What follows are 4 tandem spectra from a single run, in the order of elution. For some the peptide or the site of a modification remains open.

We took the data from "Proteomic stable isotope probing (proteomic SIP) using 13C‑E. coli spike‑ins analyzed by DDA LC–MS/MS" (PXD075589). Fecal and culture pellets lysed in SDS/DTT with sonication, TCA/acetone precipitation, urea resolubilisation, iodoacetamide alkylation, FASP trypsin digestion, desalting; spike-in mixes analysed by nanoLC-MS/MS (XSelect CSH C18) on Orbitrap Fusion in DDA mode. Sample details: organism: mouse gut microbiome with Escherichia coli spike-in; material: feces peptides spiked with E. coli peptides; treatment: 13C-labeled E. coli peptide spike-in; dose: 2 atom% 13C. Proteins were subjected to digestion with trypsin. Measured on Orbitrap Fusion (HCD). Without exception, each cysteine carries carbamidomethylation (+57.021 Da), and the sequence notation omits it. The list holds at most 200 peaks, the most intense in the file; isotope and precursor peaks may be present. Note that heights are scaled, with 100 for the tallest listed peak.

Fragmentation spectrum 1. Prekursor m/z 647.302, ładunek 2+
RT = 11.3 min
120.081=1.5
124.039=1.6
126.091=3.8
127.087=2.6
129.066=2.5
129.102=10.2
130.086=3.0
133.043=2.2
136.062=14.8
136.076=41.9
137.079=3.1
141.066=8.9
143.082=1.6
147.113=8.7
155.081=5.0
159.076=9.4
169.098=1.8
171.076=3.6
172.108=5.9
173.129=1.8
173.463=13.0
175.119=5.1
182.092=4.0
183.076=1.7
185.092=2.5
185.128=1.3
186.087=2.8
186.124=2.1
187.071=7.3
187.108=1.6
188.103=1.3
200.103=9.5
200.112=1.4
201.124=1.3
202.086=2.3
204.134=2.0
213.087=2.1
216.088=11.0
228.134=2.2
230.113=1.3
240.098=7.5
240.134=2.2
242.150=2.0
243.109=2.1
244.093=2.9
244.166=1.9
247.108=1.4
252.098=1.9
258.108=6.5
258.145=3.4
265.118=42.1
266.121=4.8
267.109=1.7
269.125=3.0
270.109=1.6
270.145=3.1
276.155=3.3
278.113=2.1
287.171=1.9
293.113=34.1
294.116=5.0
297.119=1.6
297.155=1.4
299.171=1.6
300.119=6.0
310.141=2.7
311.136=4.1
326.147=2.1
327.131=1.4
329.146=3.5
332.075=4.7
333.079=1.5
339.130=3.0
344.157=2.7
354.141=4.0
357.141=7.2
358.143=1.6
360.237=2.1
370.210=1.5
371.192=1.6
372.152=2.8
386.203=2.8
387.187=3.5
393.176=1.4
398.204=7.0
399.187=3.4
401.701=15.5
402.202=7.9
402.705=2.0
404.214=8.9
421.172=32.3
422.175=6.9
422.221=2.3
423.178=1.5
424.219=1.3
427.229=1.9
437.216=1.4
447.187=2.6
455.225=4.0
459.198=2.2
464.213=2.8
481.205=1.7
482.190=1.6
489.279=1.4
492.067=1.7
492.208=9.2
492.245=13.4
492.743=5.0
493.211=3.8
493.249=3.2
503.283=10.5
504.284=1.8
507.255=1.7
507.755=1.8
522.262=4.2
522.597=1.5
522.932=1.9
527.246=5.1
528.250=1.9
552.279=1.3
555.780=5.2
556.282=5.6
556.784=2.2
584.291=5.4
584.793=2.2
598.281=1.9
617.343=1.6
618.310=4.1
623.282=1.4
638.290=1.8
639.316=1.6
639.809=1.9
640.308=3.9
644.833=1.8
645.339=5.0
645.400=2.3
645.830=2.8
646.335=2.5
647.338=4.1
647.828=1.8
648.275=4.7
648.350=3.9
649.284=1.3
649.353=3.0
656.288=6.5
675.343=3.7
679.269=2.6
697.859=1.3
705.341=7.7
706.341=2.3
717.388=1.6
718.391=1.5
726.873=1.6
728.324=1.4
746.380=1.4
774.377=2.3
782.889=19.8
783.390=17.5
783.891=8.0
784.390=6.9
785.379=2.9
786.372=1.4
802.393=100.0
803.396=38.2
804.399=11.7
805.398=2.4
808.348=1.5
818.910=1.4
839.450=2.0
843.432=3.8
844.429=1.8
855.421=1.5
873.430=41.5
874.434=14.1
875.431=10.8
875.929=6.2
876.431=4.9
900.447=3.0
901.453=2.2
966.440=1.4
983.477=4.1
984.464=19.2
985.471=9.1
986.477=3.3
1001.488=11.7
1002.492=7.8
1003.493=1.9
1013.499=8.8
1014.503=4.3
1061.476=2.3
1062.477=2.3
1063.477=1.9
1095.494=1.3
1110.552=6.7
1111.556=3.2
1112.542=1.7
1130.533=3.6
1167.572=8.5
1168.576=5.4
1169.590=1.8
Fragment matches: [(147.113, "y1 +K"), (276.155, "y2 +Q[+0.9840]"), (404.214, "y3 +Q"), (503.283, "y4 +V"), (618.310, "y5 +D"), (705.341, "y6 +S"), (802.393, "y7 +P"), (401.701, "y7++"), (873.430, "y8 +A"), (437.216, "y8++"), (1001.488, "y9 +Q"), (1130.533, "y10 +E"), (293.113, "b2 +YE"), (421.172, "b3 +Q"), (492.208, "b4 +A"), (129.102, "y1-H2O"), (130.086, "y1-NH3"), (258.145, "y2-H2O"), (386.203, "y3-H2O"), (387.187, "y3-NH3"), (855.421, "y8-H2O"), (983.477, "y9-H2O"), (984.464, "y9-NH3"), (492.245, "y9-H2O++"), (265.118, "a2"), (393.176, "a3"), (464.213, "a4"), (638.290, "parent-H2O++"), (169.098, "internal AP"), (172.108, "internal QA-CO"), (185.092, "internal PS"), (200.103, "internal QA"), (228.134, "internal VQ"), (230.113, "internal EQ-CO"), (240.098, "internal EQ-H2O"), (258.108, "internal EQ"), (297.155, "internal QAP"), (300.119, "internal PSD"), (311.136, "internal EQA-H2O"), (329.146, "internal EQA"), (399.187, "internal PSDV"), (527.246, "internal PSDVQ"), (656.288, "internal PSDVQQ[+0.9840]"), (136.076, "Y immonium"), (137.079, "Y immonium isotope"), (266.121, "a2 isotope"), (294.116, "b2 isotope"), (402.202, "y7++ isotope"), (402.705, "y7++ 2nd isotope"), (422.175, "b3 isotope"), (423.178, "b3 2nd isotope"), (492.743, "y9-H2O++ isotope"), (493.211, "b4 isotope"), (493.249, "y9-H2O++ 2nd isotope"), (504.284, "y4 isotope"), (528.250, "internal PSDVQ isotope"), (706.341, "y6 isotope"), (803.396, "y7 isotope"), (804.399, "y7 2nd isotope"), (805.398, "y7 3rd isotope"), (874.434, "y8 isotope"), (875.431, "y8 2nd isotope"), (876.431, "y8 3rd isotope"), (985.471, "y9-NH3 isotope"), (986.477, "y9-NH3 2nd isotope"), (1002.492, "y9 isotope"), (1003.493, "y9 2nd isotope")]
Interpretation: YEQAPSDVQQ[+0.9840]K
Match probability: 98%
PTMs: deamidation on Q10; Molecular formula: C55H84N14O22; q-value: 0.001; Observed mass: 1292.589 Da

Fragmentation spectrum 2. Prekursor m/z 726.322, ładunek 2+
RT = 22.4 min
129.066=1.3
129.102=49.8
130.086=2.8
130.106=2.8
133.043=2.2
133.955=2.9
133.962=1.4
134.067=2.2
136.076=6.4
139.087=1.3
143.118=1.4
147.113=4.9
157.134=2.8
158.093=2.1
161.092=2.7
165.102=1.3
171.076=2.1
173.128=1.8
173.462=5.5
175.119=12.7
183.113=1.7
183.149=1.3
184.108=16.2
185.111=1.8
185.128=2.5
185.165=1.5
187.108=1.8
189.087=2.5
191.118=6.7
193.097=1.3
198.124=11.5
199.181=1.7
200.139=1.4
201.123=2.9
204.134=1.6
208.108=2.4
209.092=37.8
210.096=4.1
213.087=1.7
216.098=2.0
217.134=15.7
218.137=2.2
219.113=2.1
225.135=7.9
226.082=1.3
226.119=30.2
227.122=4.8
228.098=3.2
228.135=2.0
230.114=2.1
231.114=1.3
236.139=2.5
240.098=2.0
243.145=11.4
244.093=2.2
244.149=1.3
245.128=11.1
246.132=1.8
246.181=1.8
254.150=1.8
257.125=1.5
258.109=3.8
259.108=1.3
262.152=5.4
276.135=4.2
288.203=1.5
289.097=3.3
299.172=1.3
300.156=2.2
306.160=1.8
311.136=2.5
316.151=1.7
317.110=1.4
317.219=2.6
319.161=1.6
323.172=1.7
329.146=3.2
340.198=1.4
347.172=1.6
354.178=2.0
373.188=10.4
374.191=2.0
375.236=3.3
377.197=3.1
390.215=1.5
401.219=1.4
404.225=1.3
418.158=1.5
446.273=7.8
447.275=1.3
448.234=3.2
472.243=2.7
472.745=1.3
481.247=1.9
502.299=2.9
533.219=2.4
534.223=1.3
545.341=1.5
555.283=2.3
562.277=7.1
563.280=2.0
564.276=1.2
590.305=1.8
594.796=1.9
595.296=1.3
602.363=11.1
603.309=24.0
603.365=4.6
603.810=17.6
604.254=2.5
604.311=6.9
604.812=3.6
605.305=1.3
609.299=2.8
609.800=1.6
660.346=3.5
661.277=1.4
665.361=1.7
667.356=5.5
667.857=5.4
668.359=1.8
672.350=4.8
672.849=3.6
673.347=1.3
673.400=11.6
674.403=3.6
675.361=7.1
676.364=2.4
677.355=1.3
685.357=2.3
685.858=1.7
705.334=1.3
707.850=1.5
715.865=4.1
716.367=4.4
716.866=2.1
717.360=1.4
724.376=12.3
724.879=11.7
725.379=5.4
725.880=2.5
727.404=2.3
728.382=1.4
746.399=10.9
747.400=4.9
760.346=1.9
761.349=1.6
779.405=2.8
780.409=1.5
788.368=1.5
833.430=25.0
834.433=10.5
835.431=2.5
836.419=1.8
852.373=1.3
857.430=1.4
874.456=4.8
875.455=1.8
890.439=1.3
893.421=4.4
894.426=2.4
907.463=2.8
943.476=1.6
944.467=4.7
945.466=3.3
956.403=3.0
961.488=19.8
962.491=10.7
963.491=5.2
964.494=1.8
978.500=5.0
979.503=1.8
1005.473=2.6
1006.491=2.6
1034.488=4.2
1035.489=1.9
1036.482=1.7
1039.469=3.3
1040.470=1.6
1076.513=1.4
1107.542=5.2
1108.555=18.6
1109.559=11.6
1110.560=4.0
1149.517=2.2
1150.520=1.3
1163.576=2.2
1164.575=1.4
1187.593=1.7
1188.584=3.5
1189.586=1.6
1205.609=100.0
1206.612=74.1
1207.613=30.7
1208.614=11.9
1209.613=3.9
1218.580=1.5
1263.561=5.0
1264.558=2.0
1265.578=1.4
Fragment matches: [(175.119, "y1 +R"), (306.160, "y2 +M"), (377.197, "y3 +A"), (448.234, "y4 +A"), (562.277, "y5 +N"), (675.361, "y6 +L"), (746.399, "y7 +A"), (874.456, "y8 +Q"), (1034.488, "y9 +C"), (1149.517, "y10 +D"), (1263.561, "y12 +GG"), (189.087, "b2 +TS"), (418.158, "b5 +GGD"), (158.093, "y1-NH3"), (857.430, "y8-NH3"), (171.076, "b2-H2O"), (228.098, "b3-H2O"), (161.092, "a2"), (133.043, "C(cam) immonium"), (563.280, "y5 isotope"), (676.364, "y6 isotope"), (747.400, "y7 isotope"), (875.455, "y8 isotope"), (1035.489, "y9 isotope"), (1150.520, "y10 isotope"), (1264.558, "y12 isotope")]
Interpretation: TSGGDCQALNAAMR
Match probability: 90%
PTMs: only the fixed ones; Molecular formula: C55H94N20O22S2; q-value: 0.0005; Observed mass: 1450.629 Da; Specificity: one end was not made by the enzyme

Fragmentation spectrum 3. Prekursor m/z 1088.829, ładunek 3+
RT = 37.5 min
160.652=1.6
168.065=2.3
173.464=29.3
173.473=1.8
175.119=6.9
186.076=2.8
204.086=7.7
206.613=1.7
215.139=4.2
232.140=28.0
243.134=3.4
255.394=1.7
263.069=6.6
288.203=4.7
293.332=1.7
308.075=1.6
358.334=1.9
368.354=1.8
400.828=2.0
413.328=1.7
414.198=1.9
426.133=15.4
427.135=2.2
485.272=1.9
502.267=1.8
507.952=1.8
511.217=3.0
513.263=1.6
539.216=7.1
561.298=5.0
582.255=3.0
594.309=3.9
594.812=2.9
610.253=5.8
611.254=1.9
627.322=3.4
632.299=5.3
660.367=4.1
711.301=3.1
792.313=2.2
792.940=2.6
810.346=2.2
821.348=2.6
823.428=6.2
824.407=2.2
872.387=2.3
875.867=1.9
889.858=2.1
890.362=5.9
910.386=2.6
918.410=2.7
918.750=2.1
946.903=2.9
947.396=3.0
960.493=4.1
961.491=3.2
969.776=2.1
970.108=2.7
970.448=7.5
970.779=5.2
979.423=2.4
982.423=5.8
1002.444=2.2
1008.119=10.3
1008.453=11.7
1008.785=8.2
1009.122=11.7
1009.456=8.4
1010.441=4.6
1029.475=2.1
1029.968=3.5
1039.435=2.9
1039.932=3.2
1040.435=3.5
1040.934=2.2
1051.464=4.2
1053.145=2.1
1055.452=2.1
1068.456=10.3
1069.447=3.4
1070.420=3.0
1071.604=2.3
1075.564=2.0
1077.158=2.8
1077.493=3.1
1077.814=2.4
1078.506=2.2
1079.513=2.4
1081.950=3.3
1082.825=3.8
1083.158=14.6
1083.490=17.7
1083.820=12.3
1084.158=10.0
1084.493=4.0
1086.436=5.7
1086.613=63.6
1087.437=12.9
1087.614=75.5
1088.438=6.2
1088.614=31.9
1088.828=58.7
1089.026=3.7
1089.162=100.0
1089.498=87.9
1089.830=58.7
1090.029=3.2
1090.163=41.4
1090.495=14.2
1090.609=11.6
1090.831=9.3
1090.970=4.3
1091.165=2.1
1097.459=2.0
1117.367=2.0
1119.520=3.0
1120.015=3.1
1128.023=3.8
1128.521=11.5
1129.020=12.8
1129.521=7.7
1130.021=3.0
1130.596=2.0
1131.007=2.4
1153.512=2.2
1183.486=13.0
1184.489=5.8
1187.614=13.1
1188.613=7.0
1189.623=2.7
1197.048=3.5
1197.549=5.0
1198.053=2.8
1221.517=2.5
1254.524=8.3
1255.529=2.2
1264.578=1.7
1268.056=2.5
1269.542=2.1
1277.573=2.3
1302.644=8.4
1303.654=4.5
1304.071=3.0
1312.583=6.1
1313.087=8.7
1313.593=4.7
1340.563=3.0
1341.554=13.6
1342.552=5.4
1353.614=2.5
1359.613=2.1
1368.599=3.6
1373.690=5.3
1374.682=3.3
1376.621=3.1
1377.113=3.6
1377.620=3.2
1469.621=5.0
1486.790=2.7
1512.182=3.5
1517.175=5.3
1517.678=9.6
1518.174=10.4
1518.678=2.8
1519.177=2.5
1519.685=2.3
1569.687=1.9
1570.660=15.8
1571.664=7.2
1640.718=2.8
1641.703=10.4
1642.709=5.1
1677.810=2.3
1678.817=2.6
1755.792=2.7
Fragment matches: [(175.119, "y1 +R"), (232.140, "y2 +G"), (561.298, "y5 +TLD"), (660.367, "y6 +V"), (823.428, "y7 +Y"), (960.493, "y8 +H"), (1130.596, "y10 +GL"), (1187.614, "y11 +G"), (594.309, "y11++"), (1302.644, "y12 +N[+0.9840]"), (1373.690, "y13 +A"), (1029.475, "y19++"), (1128.521, "y21++ +PT"), (1197.048, "y22++ +H"), (1312.583, "y24++ +AC"), (1376.621, "y25++ +Q"), (970.108, "y27+++ +GV"), (1008.119, "y28+++ +N"), (243.134, "b2 +IE"), (414.198, "b4 +NG"), (513.263, "b5 +V"), (872.387, "b8 +QAC"), (1264.578, "b12"), (889.858, "b16++"), (1039.435, "b19++ +LAN[+0.9840]"), (1221.517, "b23++"), (1517.175, "b28++"), (1119.520, "y21-H2O++"), (1268.056, "y23-H2O++"), (1304.071, "y24-NH3++"), (215.139, "a2"), (485.272, "a5"), (1082.825, "parent-H2O+++"), (1083.158, "parent-NH3+++"), (1088.828, "parent+++"), (594.812, "y11++ isotope"), (961.491, "y8 isotope"), (970.448, "y27+++ isotope"), (970.779, "y27+++ 2nd isotope"), (1008.453, "y28+++ isotope"), (1008.785, "y28+++ 2nd isotope"), (1009.122, "y28+++ 3rd isotope"), (1029.968, "y19++ isotope"), (1039.932, "b19++ isotope"), (1040.435, "b19++ 2nd isotope"), (1040.934, "b19++ 3rd isotope"), (1083.490, "parent-NH3+++ isotope"), (1083.820, "parent-NH3+++ 2nd isotope"), (1084.158, "parent-NH3+++ 3rd isotope"), (1089.162, "parent+++ isotope"), (1089.498, "parent+++ 2nd isotope"), (1089.830, "parent+++ 3rd isotope"), (1120.015, "y21-H2O++ isotope"), (1129.020, "y21++ isotope"), (1129.521, "y21++ 2nd isotope"), (1130.021, "y21++ 3rd isotope"), (1188.613, "y11 isotope"), (1189.623, "y11 2nd isotope"), (1197.549, "y22++ isotope"), (1198.053, "y22++ 2nd isotope"), (1303.654, "y12 isotope"), (1313.087, "y24++ isotope"), (1313.593, "y24++ 2nd isotope"), (1374.682, "y13 isotope"), (1377.113, "y25++ isotope"), (1377.620, "y25++ 2nd isotope"), (1517.678, "b28++ isotope"), (1518.174, "b28++ 2nd isotope"), (1518.678, "b28++ 3rd isotope")]
Interpretation: IENGVQACHPTGCGHCLAN[+0.9840]GGLHYVTLDGR
Match probability: 99%
PTMs: deamidation on N19; Molecular formula: C135H210N44O45S3; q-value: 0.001; Observed mass: 3263.465 Da

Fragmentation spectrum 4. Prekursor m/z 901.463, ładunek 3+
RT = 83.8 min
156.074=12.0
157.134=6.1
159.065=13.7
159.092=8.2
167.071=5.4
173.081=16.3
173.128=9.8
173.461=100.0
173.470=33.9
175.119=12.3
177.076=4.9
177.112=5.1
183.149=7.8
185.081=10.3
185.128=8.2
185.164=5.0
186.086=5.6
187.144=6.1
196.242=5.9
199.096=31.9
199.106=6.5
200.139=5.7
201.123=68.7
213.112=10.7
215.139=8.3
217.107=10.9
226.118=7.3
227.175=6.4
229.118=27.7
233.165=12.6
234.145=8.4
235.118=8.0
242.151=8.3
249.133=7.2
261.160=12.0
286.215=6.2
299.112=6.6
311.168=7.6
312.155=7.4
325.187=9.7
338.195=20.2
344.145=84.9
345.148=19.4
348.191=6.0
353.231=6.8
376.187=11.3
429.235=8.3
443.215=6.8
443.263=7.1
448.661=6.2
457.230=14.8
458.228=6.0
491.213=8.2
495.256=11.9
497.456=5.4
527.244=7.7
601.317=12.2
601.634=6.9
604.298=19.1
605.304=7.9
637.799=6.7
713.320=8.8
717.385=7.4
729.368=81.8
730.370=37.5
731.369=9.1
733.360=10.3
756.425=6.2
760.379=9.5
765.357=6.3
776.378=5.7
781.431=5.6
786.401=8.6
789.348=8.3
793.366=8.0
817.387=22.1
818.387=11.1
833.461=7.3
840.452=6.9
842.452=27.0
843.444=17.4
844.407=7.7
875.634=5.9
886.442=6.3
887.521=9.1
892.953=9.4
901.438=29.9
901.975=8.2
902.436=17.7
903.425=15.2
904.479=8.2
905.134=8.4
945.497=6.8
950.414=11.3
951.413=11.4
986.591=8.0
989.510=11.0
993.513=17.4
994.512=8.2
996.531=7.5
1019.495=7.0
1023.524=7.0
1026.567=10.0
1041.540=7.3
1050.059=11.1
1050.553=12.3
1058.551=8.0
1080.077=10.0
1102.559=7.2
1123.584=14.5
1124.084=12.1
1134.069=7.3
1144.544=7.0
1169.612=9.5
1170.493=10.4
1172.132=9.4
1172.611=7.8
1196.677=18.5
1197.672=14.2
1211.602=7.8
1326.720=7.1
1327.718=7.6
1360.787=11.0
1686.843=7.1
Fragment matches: [(234.145, "y2 +SK"), (348.191, "y3 +N"), (495.256, "y4 +F"), (729.368, "y6 +PH"), (842.452, "y7 +L"), (1196.677, "y11"), (786.401, "y14++ +MN[+0.9840]E"), (993.513, "y18++"), (1050.059, "y19++ +L"), (1123.584, "y20++ +F"), (229.118, "b2 +DL"), (344.145, "b3 +D"), (457.230, "b4 +I"), (604.298, "b5 +F"), (717.385, "b6 +L"), (1041.540, "y19-NH3++"), (201.123, "a2"), (429.235, "a4"), (242.151, "internal GAL"), (376.187, "internal DIF"), (345.148, "b3 isotope"), (605.304, "b5 isotope"), (730.370, "y6 isotope"), (731.369, "y6 2nd isotope"), (1050.553, "y19++ isotope"), (1124.084, "y20++ isotope"), (1197.672, "y11 isotope")]
Interpretation: DLDIFLSIVDMN[+0.9840]EGALLLPHFNSK
Match probability: 80%
Other contenders: other [20%]
Observed mass: 2701.367 Da